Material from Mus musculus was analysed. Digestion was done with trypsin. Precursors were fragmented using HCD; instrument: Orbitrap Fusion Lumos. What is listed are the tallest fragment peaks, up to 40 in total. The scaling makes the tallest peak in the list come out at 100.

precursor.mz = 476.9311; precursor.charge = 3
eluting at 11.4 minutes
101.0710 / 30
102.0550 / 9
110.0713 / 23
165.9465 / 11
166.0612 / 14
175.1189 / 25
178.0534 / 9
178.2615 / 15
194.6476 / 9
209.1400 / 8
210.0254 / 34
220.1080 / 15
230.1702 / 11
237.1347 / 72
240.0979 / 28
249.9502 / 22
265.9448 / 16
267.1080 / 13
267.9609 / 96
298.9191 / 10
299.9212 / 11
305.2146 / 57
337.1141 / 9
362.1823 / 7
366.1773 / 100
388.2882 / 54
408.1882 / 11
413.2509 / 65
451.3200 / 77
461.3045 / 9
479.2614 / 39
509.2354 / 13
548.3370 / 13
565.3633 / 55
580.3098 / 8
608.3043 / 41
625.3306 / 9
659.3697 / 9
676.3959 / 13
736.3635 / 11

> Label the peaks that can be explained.
451.3200 (y1 +K[TMTpro]); 565.3633 (y2 +N); 237.1347 (b2 +VH); 366.1773 (b3 +E); 479.2614 (b4 +L); 608.3043 (b5 +E); 736.3635 (b6 +Q); 548.3370 (y2-NH3); 676.3959 (y3-NH3); 209.1400 (a2); 580.3098 (a5); 267.1080 (internal HE); 509.2354 (internal HELE); 101.0710 (Imm-Q); 102.0550 (Imm-E); 110.0713 (Imm-H); 305.2146 (whole tag)

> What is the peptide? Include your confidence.
VHELEQQNK[TMTpro] (prob. 99%)

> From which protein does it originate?
Neurofilament light polypeptide (Nefl, P08551), residues 108 to 116.

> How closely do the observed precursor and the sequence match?
m/z calculated: 476.9304. Resulting error: +1.5 ppm.

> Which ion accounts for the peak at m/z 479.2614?
The ion observed at m/z 479.2614 is b4. It represents the first 4 residues (VHEL), charge 1+.

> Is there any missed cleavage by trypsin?
Zero.